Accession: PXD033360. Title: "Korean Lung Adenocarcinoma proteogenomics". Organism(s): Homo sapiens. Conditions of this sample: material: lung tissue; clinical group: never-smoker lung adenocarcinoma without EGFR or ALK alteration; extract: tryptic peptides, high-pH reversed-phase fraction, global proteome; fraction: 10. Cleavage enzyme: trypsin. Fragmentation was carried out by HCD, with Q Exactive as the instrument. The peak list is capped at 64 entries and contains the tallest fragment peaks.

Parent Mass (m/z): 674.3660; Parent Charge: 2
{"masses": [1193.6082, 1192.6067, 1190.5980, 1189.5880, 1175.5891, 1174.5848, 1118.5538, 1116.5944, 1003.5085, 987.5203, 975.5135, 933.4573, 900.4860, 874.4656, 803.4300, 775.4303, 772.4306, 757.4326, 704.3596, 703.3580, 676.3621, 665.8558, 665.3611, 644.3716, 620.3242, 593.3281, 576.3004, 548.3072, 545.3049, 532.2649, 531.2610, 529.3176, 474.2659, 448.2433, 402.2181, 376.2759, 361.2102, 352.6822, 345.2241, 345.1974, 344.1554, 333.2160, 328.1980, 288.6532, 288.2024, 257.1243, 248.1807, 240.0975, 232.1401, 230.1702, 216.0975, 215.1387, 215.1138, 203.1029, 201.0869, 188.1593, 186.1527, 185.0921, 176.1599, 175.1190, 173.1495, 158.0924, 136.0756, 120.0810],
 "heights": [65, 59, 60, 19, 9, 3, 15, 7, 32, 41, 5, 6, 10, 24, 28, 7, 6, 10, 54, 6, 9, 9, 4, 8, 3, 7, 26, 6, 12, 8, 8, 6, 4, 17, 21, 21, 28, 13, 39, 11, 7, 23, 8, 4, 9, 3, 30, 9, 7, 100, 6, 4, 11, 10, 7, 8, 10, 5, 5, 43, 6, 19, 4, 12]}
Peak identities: 175.12 is y1 +R, 232.14 is y2 +G, 345.22 is y3 +L, 474.27 is y4 +E, 545.30 is y5 +A, 644.37 is y6 +V, 772.43 is y7 +Q, 900.49 is y8 +Q, 987.52 is y9 +S, 361.21 is b1 +[TMT6plex]-M, 448.24 is b2 +S, 576.30 is b3 +Q, 704.36 is b4 +Q, 803.43 is b5 +V, 874.47 is b6 +A, 1003.51 is b7 +E, 1116.59 is b8 +L, 158.09 is y1-NH3, 215.11 is y2-NH3, 328.20 is y3-NH3, 333.22 is a1, 548.31 is a3, 676.36 is a4, 775.43 is a5, 975.51 is a7, 665.36 is p-H2O^2+, 665.86 is p-NH3^2+, 201.09 is internal-AE, 216.10 is internal-SQ, 257.12 is internal-QQ, 344.16 is internal-SQQ, 230.17 is whole tag
Proposed peptides:
- [TMT6plex]-MSQQVAELGR, 0.99
PTMs: a TMT 6/10/11-plex tag on the N-terminus
Formula: C53[13C]4H99N16[15N]O18S
Calculated mass: 1346.7179 Da
Explained intensity: 57%
Bonds covered: 9 of 9
Stretches of unproven order: none